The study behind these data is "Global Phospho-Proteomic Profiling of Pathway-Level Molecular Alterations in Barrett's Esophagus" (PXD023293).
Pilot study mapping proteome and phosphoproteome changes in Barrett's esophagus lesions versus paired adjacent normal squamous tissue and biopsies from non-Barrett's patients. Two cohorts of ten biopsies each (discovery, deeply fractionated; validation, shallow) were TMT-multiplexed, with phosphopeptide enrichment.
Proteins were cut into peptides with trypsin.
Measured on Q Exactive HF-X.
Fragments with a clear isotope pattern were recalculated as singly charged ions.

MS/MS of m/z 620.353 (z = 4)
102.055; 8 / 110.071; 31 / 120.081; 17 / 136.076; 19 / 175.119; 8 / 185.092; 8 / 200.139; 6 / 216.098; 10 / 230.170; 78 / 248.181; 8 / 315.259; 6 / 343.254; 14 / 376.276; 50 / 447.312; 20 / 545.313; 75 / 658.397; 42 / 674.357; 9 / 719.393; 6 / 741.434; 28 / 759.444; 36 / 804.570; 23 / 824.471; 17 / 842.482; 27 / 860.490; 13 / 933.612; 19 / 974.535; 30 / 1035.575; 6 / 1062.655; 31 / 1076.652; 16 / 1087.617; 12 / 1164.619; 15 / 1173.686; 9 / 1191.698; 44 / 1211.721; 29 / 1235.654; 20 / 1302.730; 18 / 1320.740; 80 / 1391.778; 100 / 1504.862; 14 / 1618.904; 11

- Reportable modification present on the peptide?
  Yes, specifically a TMT 6/10/11-plex tag on the N-terminus, a TMT 6/10/11-plex tag on K14 and a TMT 6/10/11-plex tag on K16.

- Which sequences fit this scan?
  [TMT6plex]-ISDLTTNLAEEEEK[TMT6plex]AK[TMT6plex] (0.99)

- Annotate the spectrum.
  imm. E = 102.055, int TN = 216.098, intact tag = 230.170, a1 = 315.259, b1 = 343.254, y1 = 376.276, y2 = 447.312, b3 = 545.313, b4 = 658.397, b5-H2O = 741.434, b5 = 759.444, y3 = 804.570, b6-H2O = 842.482, b6 = 860.490, y4 = 933.612, b7 = 974.535, y5 = 1062.655, b8 = 1087.617, y6-H2O = 1173.686, y6 = 1191.698, y7-H2O = 1302.730, y7 = 1320.740, y8 = 1391.778, y9 = 1504.862, y10 = 1618.904

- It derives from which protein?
  Myosin-11 (MYH11, P35749), residues 1008 to 1023.

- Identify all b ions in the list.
  b1, b3, b4, b5, b6, b7 and b8.